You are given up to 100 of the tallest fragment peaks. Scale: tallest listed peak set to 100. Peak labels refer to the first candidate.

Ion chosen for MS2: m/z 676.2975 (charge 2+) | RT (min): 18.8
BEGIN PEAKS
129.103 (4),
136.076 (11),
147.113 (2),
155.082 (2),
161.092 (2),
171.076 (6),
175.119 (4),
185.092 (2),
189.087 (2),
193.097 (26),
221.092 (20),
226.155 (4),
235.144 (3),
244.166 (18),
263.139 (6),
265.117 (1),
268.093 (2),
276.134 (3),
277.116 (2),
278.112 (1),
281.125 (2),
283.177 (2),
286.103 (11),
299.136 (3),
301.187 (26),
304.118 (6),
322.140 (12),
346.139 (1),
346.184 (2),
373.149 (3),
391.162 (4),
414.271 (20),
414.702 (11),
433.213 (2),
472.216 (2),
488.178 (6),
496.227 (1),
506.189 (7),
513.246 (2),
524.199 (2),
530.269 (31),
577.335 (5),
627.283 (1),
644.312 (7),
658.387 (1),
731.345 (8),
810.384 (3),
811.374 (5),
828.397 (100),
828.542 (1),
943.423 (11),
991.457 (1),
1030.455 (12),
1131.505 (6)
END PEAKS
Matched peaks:
mz,ion
136.076,immonium Y
161.092,internal-TS-28
171.076,internal-TS-18
175.119,y1
185.092,internal-PS
189.087,internal-TS
193.097,a2
221.092,b2
265.117,internal-YT
281.125,internal-PSN-18
299.136,internal-PSN
322.140,b3
346.184,y3
391.162,b4-18
414.702,y8(2+)
433.213,y4
472.216,y9(2+)
506.189,b5-18
513.246,y5-17
524.199,b5
530.269,y5
627.283,y6-17
644.312,y6
731.345,y7
810.384,y8-18
811.374,y8-17
828.397,y8
943.423,y9
1030.455,y10
1131.505,y11
Suggested sequence: GYTSDPSNPSGNR
P(correct): 99%
Also possible: none
PTMs: none; Formula: C54H82N18O23; Calculated mass: 1350.5800 Da; Matched intensity: 70%; Measured neutral mass: 1350.580 Da

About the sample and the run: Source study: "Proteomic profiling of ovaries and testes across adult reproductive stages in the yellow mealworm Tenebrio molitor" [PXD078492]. The sample was obtained from Tenebrio molitor. Recorded for this sample: material: ovary; time: 1 days post-eclosion. Proteolytic enzyme: trypsin. Fragmentation by HCD; spectra measured on Q Exactive HF.